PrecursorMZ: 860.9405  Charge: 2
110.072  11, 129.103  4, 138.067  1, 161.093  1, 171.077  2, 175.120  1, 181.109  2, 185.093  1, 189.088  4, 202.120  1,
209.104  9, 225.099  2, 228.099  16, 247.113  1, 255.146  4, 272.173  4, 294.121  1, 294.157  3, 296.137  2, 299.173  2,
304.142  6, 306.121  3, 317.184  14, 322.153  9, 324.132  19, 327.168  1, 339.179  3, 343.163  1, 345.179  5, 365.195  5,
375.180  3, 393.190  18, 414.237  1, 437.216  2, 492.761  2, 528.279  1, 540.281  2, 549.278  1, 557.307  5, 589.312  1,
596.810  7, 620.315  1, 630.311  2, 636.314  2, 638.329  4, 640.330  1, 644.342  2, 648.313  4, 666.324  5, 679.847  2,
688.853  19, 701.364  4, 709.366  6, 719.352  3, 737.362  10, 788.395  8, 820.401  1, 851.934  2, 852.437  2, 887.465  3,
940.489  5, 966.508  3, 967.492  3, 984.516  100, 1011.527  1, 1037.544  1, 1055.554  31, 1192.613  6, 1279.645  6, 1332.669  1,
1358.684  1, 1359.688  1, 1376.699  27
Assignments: 175.12 [y1], 272.17 [y2], 557.31 [y5], 644.34 [y6], 701.36 [y7], 788.40 [y8], 887.47 [y9], 984.52 [y10], 492.76 [y10^2], 1055.55 [y11], 528.28 [y11^2], 1192.61 [y12], 596.81 [y12^2], 1279.65 [y13], 640.33 [y13^2], 1376.70 [y14], 688.85 [y14^2], 189.09 [b2], 345.18 [b4], 666.32 [b7], 737.36 [b8], 255.15 [y2-NH3], 540.28 [y5-NH3], 966.51 [y10-H2O], 967.49 [y10-NH3], 1037.54 [y11-H2O], 1358.68 [y14-H2O], 679.85 [y14-H2O^2], 171.08 [b2-H2O], 228.10 [b3-H2O], 327.17 [b4-H2O], 648.31 [b7-H2O], 719.35 [b8-H2O], 161.09 [a2], 317.18 [a4], 638.33 [a7], 709.37 [a8], 851.93 [parent-H2O^2], 181.11 [int. HA-CO], 185.09 [int. PS], 209.10 [int. HA], 225.10 [int. SH], 296.14 [int. SHA], 304.14 [int. PSH-H2O], 322.15 [int. PSH], 393.19 [int. PSHA], 589.31 [int. PSHAPV], 110.07 [Imm-H], 852.44 [parent-H2O^2 iso1], 1359.69 [y14-H2O iso1]
First choice: TSGVPSHAPVSGSPSTPR (confident, 99%)
Modifications: none
Protein match: Synaptopodin 2-like protein (SYNPO2L, Q9H987)
Residues: 522-539
Species: Homo sapiens
Neutral mass: 1719.866 Da

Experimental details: In terms of species, the sample is from Homo sapiens. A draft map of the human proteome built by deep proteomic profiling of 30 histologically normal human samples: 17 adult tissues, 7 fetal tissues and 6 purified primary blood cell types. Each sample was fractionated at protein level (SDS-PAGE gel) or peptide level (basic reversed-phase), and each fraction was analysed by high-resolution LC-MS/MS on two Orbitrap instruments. The sample: clinical group: histologically normal; time: adult; material: heart; extract: basic reversed-phase peptide fractionation; method: basic reversed-phase fractionation, LTQ Orbitrap Velos; fraction: 21. The fragmentation method was HCD.